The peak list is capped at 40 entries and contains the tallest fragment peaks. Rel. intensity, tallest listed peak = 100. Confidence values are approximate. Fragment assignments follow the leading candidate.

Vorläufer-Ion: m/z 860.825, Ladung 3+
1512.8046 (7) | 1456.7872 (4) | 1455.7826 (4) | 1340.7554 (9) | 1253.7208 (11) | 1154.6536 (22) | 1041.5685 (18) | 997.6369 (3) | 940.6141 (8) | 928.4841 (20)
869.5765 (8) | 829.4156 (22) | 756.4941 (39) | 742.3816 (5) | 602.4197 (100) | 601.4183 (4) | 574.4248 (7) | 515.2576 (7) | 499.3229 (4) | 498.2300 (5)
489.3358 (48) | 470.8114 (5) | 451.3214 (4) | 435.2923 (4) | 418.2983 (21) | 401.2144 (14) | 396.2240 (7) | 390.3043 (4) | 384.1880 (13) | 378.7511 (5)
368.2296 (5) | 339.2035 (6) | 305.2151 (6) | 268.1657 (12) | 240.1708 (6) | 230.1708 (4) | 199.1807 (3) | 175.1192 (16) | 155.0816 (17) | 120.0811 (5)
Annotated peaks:
175.12: y1
401.21: y3
515.26: y4
742.38: y6
829.42: y7
928.48: y8
1041.57: y9
1154.65: y10
1253.72: y11
1340.76: y12
1455.78: y13
1512.80: y14
418.30: b1
489.34: b2
602.42: b3
756.49: b5
869.58: b6
940.61: b7
997.64: b8
384.19: y3-NH3
498.23: y4-NH3
390.30: a1
574.42: a3
155.08: int(PG)
268.17: int(IPG)
339.20: int(AIPG)
396.22: int(PGLAG)
305.22: tag ion
1456.79: y13 isotope
Candidate peptides:
1) [+304.2071]-IAIPGLAGAGN[+0.9840]SVLLVSNLNPER | 0.98
Elemental formula: C108[13C]7H195N29[15N]2O35 | Theoretical neutral mass: 2579.4607 Da | Matched intensity: 91% | Backbone bonds with an ion: 19 of 22 | Protein match: Polypyrimidine tract-binding protein 1 (PTBP1, P26599) | Protein positions: 352-374 | Species: Homo sapiens

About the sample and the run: The sample material stems from Homo sapiens. Digestion: trypsin. Spectra were acquired by HCD fragmentation; the instrument was Orbitrap Exploris 480.